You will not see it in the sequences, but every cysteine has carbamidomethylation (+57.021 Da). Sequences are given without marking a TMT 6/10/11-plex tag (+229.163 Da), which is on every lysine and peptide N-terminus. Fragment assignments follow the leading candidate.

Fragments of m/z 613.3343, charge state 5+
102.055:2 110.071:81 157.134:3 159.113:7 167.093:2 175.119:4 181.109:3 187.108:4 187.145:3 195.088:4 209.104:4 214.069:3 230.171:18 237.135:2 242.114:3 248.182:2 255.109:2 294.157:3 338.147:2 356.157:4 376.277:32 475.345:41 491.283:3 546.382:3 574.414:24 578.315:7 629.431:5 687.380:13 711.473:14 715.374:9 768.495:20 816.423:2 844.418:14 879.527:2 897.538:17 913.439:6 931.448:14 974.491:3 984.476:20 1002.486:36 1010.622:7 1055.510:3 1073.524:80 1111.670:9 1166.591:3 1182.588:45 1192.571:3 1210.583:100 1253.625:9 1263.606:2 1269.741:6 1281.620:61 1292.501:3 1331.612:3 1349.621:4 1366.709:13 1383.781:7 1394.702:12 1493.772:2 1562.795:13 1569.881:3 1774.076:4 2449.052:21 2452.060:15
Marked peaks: 376.277 = y1 +K; 475.345 = y2 +V; 574.414 = y3 +V; 711.473 = y4 +H; 768.495 = y5 +G; 897.538 = y6 +E; 1010.622 = y7 +I; 1111.670 = y8 +T; 1269.741 = y10 +GT; 1383.781 = y11 +N; 1569.881 = y13 +SV; 491.283 = b2 +FN; 578.315 = b3 +S; 715.374 = b4 +H; 844.418 = b5 +E; 931.448 = b6 +S; 1002.486 = b7 +A; 1073.524 = b8 +A; 1210.583 = b9 +H; 1281.620 = b10 +A; 1394.702 = b11 +I; 1493.772 = b12 +V; 879.527 = y6-H2O; 913.439 = b6-H2O; 984.476 = b7-H2O; 1055.510 = b8-H2O; 1192.571 = b9-H2O; 1263.606 = b10-H2O; 1562.795 = b13-H2O; 687.380 = a4; 816.423 = a5; 974.491 = a7; 1182.588 = a9; 1253.625 = a10; 1366.709 = a11; 159.113 = int VS-CO; 167.093 = int GH-CO; 181.109 = int AH-CO; 187.108 = int VS; 195.088 = int GH; 209.104 = int AH; 237.135 = int HV; 294.157 = int GHV; 102.055 = Imm-E; 110.071 = Imm-H; 230.171 = cleaved tag
Hits:
1. FNSHESAAHAIVSVNGTTIEGHVVK, probability 99%
Modifications: only the fixed ones | Chemical formula: C129[13C]8H218N36[15N]2O41 | Error: +0.0 ppm | Bond coverage: 21 of 24 | Taxon: Homo sapiens | Order not fixed by the main ion series: F1-N2, S13-V14, G16-T17

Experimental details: The material is from Homo sapiens. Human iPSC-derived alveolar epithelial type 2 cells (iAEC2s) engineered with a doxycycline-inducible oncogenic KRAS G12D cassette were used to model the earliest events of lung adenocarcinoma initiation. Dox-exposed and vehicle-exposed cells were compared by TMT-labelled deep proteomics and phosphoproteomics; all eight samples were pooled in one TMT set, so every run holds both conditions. Recorded for this sample: strain: iPSC line with NKX2-1 GFP and SFTPC tdTomato reporters; material: iPSC-derived alveolar epithelial type 2 cells; genotype: doxycycline-inducible KRAS G12D in AAVS1; extract: whole proteome; tmt mix: doxycycline vs vehicle. Proteolysis: trypsin. Acquisition instrument: Q Exactive HF-X. These are deconvoluted peaks, so an ion of higher charge, the precursor included, can appear at its 1+ m/z.